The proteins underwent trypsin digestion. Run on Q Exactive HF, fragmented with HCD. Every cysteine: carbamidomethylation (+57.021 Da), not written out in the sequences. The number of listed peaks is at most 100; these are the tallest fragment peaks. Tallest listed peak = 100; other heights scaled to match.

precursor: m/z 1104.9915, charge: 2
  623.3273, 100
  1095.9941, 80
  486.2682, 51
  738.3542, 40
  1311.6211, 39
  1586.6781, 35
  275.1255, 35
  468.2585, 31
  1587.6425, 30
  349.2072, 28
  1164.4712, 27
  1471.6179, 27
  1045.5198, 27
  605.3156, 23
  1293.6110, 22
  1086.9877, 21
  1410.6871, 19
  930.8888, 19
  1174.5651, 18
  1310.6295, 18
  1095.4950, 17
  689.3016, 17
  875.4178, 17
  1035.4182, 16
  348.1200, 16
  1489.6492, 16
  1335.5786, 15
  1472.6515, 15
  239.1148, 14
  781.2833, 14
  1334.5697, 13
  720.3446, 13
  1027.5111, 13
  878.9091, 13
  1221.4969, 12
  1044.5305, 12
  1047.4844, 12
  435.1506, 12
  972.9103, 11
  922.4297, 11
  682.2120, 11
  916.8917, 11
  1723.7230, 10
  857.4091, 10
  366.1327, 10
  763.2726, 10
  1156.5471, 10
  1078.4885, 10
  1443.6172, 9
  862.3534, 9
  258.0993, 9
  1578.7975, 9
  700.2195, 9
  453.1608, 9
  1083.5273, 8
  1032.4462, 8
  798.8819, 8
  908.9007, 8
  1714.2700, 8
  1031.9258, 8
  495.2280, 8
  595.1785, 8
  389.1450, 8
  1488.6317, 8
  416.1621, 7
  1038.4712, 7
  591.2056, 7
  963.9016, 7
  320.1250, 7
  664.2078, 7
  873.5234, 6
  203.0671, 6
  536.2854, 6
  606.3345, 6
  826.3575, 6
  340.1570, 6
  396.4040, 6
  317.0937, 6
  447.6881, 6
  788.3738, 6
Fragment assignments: 349.2072 is y3+ +TTK, 486.2682 is y4+ +H, 623.3273 is y5+ +H, 738.3542 is y6+ +N(+0.98), 875.4178 is y7+ +H, 1045.5198 is y9+ +GL, 1174.5651 is y10+ +E, 1311.6211 is y11+ +H, 1410.6871 is y12+ +V, 798.8819 is y14++ +SV, 878.9091 is y15++ +C, 922.4297 is y16++ +S, 1047.4844 is y18++ +SY, 203.0671 is b2+ +N(+0.98)S, 366.1327 is b3+ +Y, 453.1608 is b4+ +S, 700.2195 is b6+ +CS, 1035.4182 is b9+ +VVH, 1164.4712 is b10+ +E, 1221.4969 is b11+ +G, 1334.5697 is b12+ +L, 1471.6179 is b13+ +H, 1586.6781 is b14+ +N(+0.98), 1723.7230 is b15+ +H, 862.3534 is b15++, 930.8888 is b16++ +H, 1031.9258 is b18++ +TT, 468.2585 is y4-H2O+, 605.3156 is y5-H2O+, 720.3446 is y6-H2O+, 857.4091 is y7-H2O+, 1027.5111 is y9-H2O+, 1156.5471 is y10-H2O+, 1293.6110 is y11-H2O+, 1578.7975 is y14-H2O+, 1038.4712 is y18-H2O++, 348.1200 is b3-H2O+, 435.1506 is b4-H2O+, 595.1785 is b5-H2O+, 682.2120 is b6-H2O+, 781.2833 is b7-H2O+, 972.9103 is b17-NH3++, 1095.9941 is prec-H2O++, 239.1148 is internal HT, 275.1255 is internal HH, 1335.5786 is b12+ iso1
Proposed peptide: N(+0.98)SYSCSVVHEGLHN(+0.98)HHTTK, confident, 99%
Chemical formula: C92H137N29O33S
Calculated monoisotopic mass: 2207.9654 Da
Error: +1.4 ppm
Intensity explained: 74%
Backbone bonds with an ion: 17 of 18
Order not fixed by the main ion series: none